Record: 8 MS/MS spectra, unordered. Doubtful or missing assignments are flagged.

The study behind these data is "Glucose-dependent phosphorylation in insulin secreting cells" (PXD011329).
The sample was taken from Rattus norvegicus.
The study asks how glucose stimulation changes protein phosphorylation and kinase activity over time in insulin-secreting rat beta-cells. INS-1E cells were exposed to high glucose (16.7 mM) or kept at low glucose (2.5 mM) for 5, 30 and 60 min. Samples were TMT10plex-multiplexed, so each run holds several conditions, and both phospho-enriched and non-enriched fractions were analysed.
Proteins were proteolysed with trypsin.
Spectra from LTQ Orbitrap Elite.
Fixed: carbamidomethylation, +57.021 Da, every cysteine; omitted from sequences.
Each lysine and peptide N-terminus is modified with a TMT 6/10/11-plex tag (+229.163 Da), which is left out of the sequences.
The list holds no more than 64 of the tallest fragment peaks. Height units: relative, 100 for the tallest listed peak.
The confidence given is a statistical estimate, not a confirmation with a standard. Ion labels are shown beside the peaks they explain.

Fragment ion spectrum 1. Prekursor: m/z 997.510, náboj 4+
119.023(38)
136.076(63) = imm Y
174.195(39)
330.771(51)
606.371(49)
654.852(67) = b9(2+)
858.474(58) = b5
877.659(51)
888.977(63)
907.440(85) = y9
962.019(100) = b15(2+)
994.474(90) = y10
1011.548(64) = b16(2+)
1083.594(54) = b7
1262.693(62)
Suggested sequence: LTYHNPQPQPVDGVFVYPLAEAEVVSGFEAEAAGR (confidence 0.60) / none of these (confidence 0.40)

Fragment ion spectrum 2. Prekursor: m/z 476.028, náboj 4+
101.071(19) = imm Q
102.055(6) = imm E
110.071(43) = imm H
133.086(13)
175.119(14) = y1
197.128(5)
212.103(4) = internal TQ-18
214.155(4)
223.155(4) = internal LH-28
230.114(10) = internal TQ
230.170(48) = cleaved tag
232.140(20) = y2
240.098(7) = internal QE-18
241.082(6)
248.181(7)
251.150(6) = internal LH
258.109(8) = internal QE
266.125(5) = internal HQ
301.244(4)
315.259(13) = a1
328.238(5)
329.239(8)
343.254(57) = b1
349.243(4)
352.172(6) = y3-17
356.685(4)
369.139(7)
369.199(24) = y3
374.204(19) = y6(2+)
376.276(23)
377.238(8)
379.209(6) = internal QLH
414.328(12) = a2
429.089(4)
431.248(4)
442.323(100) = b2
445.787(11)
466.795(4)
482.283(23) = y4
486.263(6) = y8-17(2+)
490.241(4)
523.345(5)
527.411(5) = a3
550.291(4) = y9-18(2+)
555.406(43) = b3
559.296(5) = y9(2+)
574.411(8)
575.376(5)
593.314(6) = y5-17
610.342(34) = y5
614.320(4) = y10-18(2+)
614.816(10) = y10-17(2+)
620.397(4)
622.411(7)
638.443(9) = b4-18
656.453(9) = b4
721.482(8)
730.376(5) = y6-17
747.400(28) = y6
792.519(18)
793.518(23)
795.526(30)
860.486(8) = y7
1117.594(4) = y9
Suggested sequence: LVLTQEQLHQLHGR (confidence 0.99)
Order taken from the database: E6-Q7

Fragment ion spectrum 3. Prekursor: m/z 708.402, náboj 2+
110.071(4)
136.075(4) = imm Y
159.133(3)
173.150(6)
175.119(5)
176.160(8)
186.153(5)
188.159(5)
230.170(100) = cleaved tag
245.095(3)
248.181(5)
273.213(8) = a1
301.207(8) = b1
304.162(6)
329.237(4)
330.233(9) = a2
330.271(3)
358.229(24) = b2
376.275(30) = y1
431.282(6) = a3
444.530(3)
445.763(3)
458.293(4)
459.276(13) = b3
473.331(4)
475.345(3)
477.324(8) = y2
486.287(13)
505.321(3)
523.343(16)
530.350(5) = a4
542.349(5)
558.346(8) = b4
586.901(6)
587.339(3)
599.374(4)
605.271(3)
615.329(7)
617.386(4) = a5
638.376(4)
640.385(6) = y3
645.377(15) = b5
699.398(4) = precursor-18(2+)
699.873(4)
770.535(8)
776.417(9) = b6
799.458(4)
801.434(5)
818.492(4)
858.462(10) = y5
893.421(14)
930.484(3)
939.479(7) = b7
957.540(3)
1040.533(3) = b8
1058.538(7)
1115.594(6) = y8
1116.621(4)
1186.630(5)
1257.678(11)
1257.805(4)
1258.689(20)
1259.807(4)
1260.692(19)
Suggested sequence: AGTVSMYTK (confidence 0.99)
From protein: proton-translocating NAD(P)(+) transhydrogenase (Nnt, A0A8I6A0P0); Organism: Rattus norvegicus; Order taken from the database: none

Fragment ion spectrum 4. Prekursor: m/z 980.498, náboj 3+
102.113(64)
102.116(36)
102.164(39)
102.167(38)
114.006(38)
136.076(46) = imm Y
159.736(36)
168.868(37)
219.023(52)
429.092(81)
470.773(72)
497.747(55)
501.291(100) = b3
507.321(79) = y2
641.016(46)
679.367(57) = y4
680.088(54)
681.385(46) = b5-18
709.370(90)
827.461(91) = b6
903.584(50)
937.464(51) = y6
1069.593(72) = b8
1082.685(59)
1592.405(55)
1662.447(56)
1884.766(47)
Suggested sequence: GVDPTQIEYQGMIEIVEEGDMK (confidence 0.90)
Order taken from the database: G1-D3, P4-Q6, I7-E8, Y9-V16, G19-D20, M21-K22

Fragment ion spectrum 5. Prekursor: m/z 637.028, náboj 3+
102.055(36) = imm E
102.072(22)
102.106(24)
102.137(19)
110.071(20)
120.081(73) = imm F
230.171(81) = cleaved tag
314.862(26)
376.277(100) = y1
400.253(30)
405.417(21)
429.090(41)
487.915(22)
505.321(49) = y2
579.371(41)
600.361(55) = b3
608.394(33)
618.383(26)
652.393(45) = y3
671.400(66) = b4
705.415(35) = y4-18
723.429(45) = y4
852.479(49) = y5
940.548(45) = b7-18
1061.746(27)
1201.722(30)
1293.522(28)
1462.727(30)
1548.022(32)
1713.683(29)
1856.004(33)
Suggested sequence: LQEALSSVEAFEK (confidence 0.99)
Order taken from the database: L1-E3, L5-V8

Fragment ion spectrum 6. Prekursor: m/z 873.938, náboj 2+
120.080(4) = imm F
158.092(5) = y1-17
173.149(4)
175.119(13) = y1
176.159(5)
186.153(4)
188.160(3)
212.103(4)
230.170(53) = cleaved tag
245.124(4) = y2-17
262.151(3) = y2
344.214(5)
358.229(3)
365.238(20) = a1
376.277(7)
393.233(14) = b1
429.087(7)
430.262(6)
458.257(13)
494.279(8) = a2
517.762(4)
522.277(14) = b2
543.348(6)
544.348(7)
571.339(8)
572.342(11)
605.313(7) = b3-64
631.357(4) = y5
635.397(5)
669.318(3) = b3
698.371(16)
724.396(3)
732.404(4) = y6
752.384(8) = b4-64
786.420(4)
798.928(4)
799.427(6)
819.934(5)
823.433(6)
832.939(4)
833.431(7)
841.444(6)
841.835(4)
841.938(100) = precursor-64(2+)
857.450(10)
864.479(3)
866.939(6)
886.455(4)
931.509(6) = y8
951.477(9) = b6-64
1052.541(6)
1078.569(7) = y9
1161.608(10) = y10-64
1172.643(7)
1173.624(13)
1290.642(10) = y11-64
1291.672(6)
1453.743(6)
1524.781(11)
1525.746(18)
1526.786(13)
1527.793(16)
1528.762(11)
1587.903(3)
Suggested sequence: YEM[+15.9949]FAQTLQQSR (confidence 0.99)
From protein: Transitional endoplasmic reticulum ATPase (Vcp, P46462); Organism: Rattus norvegicus; Order taken from the database: A5-Q6, L8-Q10

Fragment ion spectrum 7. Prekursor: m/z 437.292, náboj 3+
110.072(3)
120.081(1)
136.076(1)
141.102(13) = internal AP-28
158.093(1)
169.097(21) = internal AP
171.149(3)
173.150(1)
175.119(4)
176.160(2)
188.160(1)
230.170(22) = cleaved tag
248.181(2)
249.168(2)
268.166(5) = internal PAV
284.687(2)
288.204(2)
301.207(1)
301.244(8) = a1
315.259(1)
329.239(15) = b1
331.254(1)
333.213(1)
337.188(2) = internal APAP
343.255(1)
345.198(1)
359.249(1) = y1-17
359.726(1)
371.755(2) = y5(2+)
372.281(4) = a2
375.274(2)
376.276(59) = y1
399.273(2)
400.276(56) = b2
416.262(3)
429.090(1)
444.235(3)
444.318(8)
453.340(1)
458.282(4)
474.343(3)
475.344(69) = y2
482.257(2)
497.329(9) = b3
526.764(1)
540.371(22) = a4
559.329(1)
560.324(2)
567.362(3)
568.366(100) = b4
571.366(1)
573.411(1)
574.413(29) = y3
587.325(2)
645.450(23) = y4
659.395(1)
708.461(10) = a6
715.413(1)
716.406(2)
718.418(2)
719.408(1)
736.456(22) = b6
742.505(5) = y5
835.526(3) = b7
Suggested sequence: VAPAPAVVK (confidence 0.99)
Order taken from the database: none

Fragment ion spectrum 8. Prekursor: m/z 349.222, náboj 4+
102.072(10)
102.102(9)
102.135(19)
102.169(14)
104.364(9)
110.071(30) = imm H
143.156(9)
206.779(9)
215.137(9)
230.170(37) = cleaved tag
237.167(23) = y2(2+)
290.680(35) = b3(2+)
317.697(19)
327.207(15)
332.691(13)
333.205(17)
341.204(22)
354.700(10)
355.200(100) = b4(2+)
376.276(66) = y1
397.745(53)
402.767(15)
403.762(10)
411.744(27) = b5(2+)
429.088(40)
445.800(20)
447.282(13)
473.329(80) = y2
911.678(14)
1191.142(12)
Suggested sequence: GRHEIVPK (confidence 0.99)
Order taken from the database: G1-H3